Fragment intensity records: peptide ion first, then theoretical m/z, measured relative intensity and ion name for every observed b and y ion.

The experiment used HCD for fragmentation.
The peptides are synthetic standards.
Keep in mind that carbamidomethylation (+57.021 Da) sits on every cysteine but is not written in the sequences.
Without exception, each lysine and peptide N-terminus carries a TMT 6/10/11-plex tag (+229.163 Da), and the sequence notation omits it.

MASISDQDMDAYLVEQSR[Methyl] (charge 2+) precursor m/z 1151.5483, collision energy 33
189.135(320) = y1+,
276.167(90) = y2+,
361.211(549) = b1+,
404.225(290) = y3+,
432.248(609) = b2+,
519.280(829) = b3+,
533.268(180) = y4+,
632.364(639) = b4+,
719.396(260) = b5+,
745.420(120) = y6+,
834.423(769) = b6+,
962.481(210) = b7+,
979.521(999) = y8+,
1077.508(609) = b8+,
1094.548(110) = y9+,
1208.549(110) = b9+,
1225.588(470) = y10+,
1323.576(490) = b10+,
1340.615(160) = y11+,
1394.613(240) = b11+,
1468.674(360) = y12+,
1557.676(140) = b12+,
1670.760(519) = b13+,
1870.849(140) = y16+

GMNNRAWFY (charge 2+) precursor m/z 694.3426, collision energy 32
182.081(155) = y1+,
287.192(121) = b1+,
329.150(431) = y2+,
401.713(620) = b5++,
418.232(155) = b2+,
437.232(241) = b6++,
515.229(34) = y3+,
530.271(568) = b7++,
532.275(155) = b3+,
603.806(999) = b8++,
646.318(155) = b4+,
742.367(69) = y5+,
802.419(86) = b5+,
873.456(86) = b6+,
970.453(155) = y7+,
1059.536(138) = b7+,
1101.493(155) = y8+,
1206.604(52) = b8+

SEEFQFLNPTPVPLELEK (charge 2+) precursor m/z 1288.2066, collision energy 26
317.202(40) = b1+,
376.276(370) = y1+,
446.245(80) = b2+,
505.318(150) = y2+,
575.287(170) = b3+,
618.402(190) = y3+,
722.356(160) = b4+,
747.445(90) = y4+,
850.414(370) = b5+,
957.582(759) = y6+,
997.483(400) = b6+,
1056.650(20) = y7+,
1110.567(699) = b7+,
1153.703(480) = y8+,
1224.610(999) = b8+,
1254.751(80) = y9+,
1351.803(829) = y10+,
1422.710(160) = b10+,
1465.846(310) = y11+,
1578.930(60) = y12+,
1618.831(90) = b12+

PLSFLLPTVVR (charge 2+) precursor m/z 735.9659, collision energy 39
175.119(999) = y1+,
274.187(67) = y2+,
440.307(466) = b2+,
527.339(333) = b3+,
571.356(400) = y5+,
674.407(466) = b4+,
684.440(200) = y6+,
787.492(866) = b5+,
797.524(200) = y7+,
900.576(866) = b6+,
944.593(200) = y8+,
1031.625(333) = y9+,
1098.676(67) = b8+,
1144.709(133) = y10+,
1296.813(67) = b10+

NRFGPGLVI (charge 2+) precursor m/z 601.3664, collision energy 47
132.102(243) = y1+,
231.170(269) = y2+,
344.213(230) = b1+,
352.706(192) = b4++,
401.232(166) = b5++,
429.743(999) = b6++,
486.285(166) = b7++,
498.329(51) = y5+,
500.314(166) = b2+,
535.819(26) = b8++,
555.350(13) = y6+,
647.383(38) = b3+,
704.404(77) = b4+,
801.457(38) = b5+,
858.478(346) = b6+,
971.562(64) = b7+

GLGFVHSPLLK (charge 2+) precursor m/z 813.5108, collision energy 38
287.192(240) = b1+,
376.276(739) = y1+,
400.276(220) = b2+,
420.750(60) = b6++,
457.297(370) = b3+,
462.297(20) = y6++,
464.266(80) = b7++,
489.360(320) = y2+,
512.792(50) = b8++,
569.335(40) = b9++,
602.444(70) = y3+,
604.366(869) = b4+,
613.877(20) = y9++,
670.419(10) = y10++,
699.497(999) = y4+,
703.434(639) = b5+,
786.529(500) = y5+,
840.493(410) = b6+,
923.588(270) = y6+,
927.525(290) = b7+,
1022.656(70) = y7+,
1024.578(20) = b8+,
1137.662(60) = b9+,
1226.746(30) = y9+,
1250.746(50) = b10+

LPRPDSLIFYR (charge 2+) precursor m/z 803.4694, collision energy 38
175.119(789) = y1+,
338.182(130) = y2+,
343.254(879) = b1+,
404.748(310) = b5++,
448.264(110) = b6++,
485.251(80) = y3+,
504.806(200) = b7++,
505.769(30) = y8++,
561.348(270) = b8++,
596.408(100) = b3+,
598.335(60) = y4+,
632.346(340) = y10++,
634.882(300) = b9++,
716.414(180) = b10++,
798.451(999) = y6+,
808.488(589) = b5+,
895.520(60) = b6+,
1008.604(70) = b7+,
1010.531(350) = y8+,
1121.688(130) = b8+,
1263.684(50) = y10+,
1268.756(130) = b9+

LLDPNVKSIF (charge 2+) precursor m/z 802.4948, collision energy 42
343.254(500) = b1+,
456.338(230) = b2+,
571.365(999) = b3+,
619.897(80) = b7++,
663.413(90) = b8++,
668.418(180) = b4+,
719.955(10) = b9++,
723.460(150) = y4+,
782.461(110) = b5+,
822.529(50) = y5+,
881.529(40) = b6+,
936.572(30) = y6+,
1033.624(330) = y7+,
1148.651(30) = y8+

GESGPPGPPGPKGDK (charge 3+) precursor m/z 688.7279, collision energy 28
287.192(80) = b1+,
376.276(879) = y1+,
416.234(330) = b2+,
491.303(40) = y2+,
501.821(290) = y5++,
503.266(140) = b3+,
530.332(50) = y6++,
548.324(140) = y3+,
560.288(539) = b4+,
578.858(190) = y7++,
627.385(999) = y8++,
655.895(120) = y9++,
657.341(160) = b5+,
704.422(230) = y10++,
752.948(380) = y11++,
758.930(150) = b12++,
781.459(210) = y12++,
787.441(30) = b13++,
811.415(509) = b7+,
824.975(210) = y13++,
844.954(559) = b14++,
1002.635(60) = y5+,
1059.656(70) = y6+,
1062.542(60) = b10+,
1156.709(150) = y7+

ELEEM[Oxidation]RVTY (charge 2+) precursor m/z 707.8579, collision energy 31
182.081(74) = y1+,
283.129(222) = y2+,
359.213(370) = b1+,
472.297(222) = b2+,
517.263(185) = b6++,
538.298(111) = y4+,
566.797(74) = b7++,
601.339(555) = b3+,
617.321(148) = b8++,
685.334(185) = y5+,
730.382(999) = b4+,
814.376(111) = y6+,
877.417(74) = b5+,
1056.503(111) = y8+

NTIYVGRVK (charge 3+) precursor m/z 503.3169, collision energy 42
316.226(120) = y3++,
344.213(250) = b1+,
344.737(70) = y4++,
376.276(999) = y1+,
445.261(809) = b2+,
475.344(490) = y2+,
475.803(100) = y6++,
517.303(200) = b7++,
532.345(60) = y7++,
558.345(809) = b3+,
582.869(170) = y8++,
721.408(470) = b4+,
787.535(60) = y5+,
820.477(80) = b5+,
877.498(60) = b6+,
950.598(120) = y6+

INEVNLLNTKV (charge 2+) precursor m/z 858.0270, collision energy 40
118.086(30) = y1+,
343.254(859) = b1+,
457.297(380) = b2+,
475.344(350) = y2+,
576.392(280) = y3+,
586.340(999) = b3+,
685.408(390) = b4+,
690.435(390) = y4+,
799.451(769) = b5+,
803.519(260) = y5+,
912.535(490) = b6+,
916.603(130) = y6+,
1025.619(220) = b7+,
1030.646(190) = y7+,
1129.714(70) = y8+,
1139.662(100) = b8+,
1258.757(60) = y9+,
1372.800(70) = y10+